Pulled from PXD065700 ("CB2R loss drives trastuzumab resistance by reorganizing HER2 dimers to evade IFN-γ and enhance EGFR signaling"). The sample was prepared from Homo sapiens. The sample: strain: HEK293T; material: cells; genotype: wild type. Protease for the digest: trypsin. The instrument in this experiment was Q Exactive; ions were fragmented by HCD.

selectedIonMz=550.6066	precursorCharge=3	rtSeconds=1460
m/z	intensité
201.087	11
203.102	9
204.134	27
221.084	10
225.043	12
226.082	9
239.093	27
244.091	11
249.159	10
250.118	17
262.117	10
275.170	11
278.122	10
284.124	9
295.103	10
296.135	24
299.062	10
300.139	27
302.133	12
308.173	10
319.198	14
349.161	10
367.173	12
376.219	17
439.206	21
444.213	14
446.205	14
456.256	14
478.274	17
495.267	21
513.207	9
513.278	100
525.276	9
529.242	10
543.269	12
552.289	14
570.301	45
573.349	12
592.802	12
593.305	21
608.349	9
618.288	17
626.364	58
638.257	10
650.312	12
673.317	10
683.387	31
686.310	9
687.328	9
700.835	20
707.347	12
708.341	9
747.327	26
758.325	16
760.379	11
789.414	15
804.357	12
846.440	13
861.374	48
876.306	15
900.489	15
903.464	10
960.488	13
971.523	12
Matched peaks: y3 +TAK (319.198) | y4 +H (456.256) | y5 +G (513.278) | y6 +L (626.364) | y7 +Y (789.414) | y8 +N (903.464) | b3 +(+57.02)-MKE (446.205) | b5 +TA (618.288) | b6 +E (747.327) | b7 +N (861.374) | y5-18 (495.267) | y6-18 (608.349) | y10-18^2 (543.269) | b2-17 (300.139) | b4-18 (529.242) | int. GHT-18 (278.122) | int. ETA-18 (284.124) | int. GHT (296.135) | int. ETA (302.133) | int. LGH (308.173) | int. GHTA (367.173)
What it could be:
1. (+57.02)-MKETAENYLGHTAK | 60%
2. MK(+57.02)ETAENYLGHTAK | 5%
The fragments leave the site open.